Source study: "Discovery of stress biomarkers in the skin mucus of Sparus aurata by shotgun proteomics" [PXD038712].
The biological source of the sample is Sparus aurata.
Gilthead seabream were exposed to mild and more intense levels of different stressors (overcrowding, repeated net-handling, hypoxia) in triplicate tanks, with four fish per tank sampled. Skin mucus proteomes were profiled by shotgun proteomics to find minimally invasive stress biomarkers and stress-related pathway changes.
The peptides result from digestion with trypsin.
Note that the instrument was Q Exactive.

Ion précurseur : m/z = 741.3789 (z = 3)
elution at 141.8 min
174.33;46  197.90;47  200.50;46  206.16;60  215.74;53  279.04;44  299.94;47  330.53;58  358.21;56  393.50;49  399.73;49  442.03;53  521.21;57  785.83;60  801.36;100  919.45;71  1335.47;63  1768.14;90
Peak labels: y3+ = 358.21 | b7+ = 801.36 | y8+ = 919.45
Putative IDs:
#1 FC(cam)LPPGEYLILPSTFEPNK, 30%
#2 FC(cam)LPPGEYLIIPSTFEPNK, 30%
#3 something else, 40%
I/L variants: identical fragment masses.